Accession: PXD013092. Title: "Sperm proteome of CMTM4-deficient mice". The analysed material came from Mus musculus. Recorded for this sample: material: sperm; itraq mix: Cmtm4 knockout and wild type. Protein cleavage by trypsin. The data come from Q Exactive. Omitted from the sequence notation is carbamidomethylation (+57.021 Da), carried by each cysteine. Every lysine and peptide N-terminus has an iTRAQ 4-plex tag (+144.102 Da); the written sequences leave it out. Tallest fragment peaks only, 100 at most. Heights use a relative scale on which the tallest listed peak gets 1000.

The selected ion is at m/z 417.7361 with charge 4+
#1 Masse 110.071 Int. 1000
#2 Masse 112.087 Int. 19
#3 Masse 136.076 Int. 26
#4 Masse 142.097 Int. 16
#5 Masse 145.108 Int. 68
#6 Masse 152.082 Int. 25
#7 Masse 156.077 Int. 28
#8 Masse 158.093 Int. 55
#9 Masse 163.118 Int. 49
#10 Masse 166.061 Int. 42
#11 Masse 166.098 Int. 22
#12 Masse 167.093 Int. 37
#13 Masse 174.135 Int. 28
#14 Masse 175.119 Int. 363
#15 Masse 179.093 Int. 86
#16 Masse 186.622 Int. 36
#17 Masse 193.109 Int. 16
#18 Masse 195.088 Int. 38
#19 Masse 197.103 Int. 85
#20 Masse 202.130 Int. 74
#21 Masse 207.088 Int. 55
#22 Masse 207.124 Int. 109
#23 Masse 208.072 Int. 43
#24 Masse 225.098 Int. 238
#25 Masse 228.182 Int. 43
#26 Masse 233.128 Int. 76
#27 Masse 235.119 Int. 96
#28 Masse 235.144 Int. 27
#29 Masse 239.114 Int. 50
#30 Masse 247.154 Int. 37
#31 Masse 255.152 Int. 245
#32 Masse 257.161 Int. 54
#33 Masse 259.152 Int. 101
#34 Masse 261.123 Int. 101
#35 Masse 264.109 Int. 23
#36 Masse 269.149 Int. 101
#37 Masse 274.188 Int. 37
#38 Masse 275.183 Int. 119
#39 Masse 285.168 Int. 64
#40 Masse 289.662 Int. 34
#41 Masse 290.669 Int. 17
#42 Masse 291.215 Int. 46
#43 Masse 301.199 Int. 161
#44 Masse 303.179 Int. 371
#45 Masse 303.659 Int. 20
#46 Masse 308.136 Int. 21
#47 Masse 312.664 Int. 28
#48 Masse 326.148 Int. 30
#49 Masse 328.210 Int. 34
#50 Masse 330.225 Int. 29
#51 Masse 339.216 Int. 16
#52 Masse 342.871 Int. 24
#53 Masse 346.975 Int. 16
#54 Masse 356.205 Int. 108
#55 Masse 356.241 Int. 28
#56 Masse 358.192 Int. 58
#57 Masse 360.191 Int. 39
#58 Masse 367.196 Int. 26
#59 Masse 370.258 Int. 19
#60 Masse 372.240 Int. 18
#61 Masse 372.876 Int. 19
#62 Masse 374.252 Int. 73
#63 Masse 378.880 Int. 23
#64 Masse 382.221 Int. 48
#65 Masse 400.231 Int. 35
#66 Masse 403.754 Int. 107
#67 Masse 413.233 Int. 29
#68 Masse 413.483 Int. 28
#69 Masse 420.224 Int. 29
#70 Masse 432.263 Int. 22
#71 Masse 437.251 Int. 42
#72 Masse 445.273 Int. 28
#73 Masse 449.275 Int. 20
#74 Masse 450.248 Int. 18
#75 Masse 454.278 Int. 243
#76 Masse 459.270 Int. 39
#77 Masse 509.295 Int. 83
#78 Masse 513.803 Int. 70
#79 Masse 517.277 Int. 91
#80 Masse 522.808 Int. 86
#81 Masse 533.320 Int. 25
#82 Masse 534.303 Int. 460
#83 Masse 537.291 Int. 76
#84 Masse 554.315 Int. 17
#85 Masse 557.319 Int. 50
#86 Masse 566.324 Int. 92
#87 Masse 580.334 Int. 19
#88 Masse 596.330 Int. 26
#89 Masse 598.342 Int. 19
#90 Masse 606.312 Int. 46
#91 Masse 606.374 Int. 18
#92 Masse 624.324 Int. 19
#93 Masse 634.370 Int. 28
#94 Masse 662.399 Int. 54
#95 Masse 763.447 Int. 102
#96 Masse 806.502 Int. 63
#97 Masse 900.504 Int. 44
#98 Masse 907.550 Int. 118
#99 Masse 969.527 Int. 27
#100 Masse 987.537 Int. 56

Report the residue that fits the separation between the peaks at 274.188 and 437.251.
The peaks are 163.063 apart, matching tyrosine (Y) with residue mass 163.063.

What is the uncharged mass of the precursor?
Applying (m/z − 1.00728) × 4 yields 1666.915 Da.

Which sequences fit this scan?
GTPHSHTKPYVR (99%)

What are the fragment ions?
imm. H 110.071
imm. R-17 112.087
imm. Y 136.076
tag ion 145.108
y1-17 158.093
a1 174.135
y1 175.119
internal HS-28 197.103
b1 202.130
internal HS-18 207.088
internal PH-28 207.124
internal HS 225.098
internal PY-28 233.128
internal PH 235.119
internal HT 239.114
y2-17 257.161
internal PY 261.123
b4^2 269.149
y2 274.188
a2 275.183
b2-18 285.168
b2 303.179
b5-18^2 303.659
internal SHT-18 308.136
b5^2 312.664
internal SHT 326.148
internal TK-18 356.241
internal PYV 360.191
internal KP 370.258
a3 372.240
internal TK 374.252
b8^3 378.880
b3-18 382.221
b3 400.231
y5^2 403.754
precursor-18^4 413.233
precursor-17^4 413.483
y3-17 420.224
y3 437.251
y6-18^2 445.273
y6^2 454.278
a4 509.295
y7-18^2 513.803
y4-17 517.277
y7^2 522.808
internal KPY 533.320
y4 534.303
b4 537.291
y8-18^2 557.319
y8^2 566.324
a5 596.330
internal SHTK 598.342
b5-18 606.312
b5 624.324
internal TKPY 634.370
y5 806.502
y6 907.550

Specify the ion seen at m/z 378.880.
mz=378.880; ion=b8^3; description=the first 8 residues (GTPHSHTK), charge 3+

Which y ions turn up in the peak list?
y1, y2, y3, y4, y5, y6, y7 and y8.

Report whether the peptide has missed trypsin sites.
None were missed.